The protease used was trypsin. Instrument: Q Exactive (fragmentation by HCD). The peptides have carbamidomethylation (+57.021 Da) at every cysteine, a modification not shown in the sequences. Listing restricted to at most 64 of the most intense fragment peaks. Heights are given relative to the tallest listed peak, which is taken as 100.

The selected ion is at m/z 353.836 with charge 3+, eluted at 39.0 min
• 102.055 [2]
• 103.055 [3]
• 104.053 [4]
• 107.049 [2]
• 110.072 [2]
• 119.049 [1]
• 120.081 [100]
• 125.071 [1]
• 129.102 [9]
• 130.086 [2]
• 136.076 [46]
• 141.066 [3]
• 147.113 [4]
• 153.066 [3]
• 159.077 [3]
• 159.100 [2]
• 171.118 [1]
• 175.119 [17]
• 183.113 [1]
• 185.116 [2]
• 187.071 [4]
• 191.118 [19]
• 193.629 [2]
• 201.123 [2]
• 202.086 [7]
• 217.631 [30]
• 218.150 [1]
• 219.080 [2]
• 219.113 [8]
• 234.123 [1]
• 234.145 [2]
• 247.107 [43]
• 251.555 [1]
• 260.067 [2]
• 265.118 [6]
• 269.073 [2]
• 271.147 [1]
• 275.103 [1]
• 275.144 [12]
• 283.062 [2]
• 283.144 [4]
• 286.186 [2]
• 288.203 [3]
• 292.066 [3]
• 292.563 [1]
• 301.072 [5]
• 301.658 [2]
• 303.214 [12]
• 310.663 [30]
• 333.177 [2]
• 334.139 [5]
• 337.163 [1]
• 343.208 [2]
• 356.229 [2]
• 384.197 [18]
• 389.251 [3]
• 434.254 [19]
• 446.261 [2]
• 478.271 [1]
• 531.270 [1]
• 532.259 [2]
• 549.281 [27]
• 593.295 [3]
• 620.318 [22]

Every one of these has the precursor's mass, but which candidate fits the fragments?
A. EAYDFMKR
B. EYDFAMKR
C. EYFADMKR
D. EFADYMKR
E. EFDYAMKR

C
b and y ions matched: 4 for A, 5 for B, 9 for C, 4 for D and 4 for E.

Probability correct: 99%
Assigned peaks:
- 120.08: F immonium
- 136.08: Y immonium
- 217.63: y3++
- 310.66: y5++
- 549.28: y4+
- 620.32: y5+
- 434.25: y3+
- 191.12: int(FA-CO)
- 384.20: y6++
- 175.12: y1+
- 275.14: y4++
- 303.21: y2+
- 219.11: int(FA)
- 265.12: a2+
- 334.14: int(FAD)
- 104.05: M immonium
- 187.07: int(AD)
- 159.08: int(AD-CO)
- 102.06: a1+
- 532.26: y4-NH3+
- 301.66: y5-H2O++
- 286.19: y2-NH3+
- 531.27: y4-H2O+
- 275.10: b2-H2O+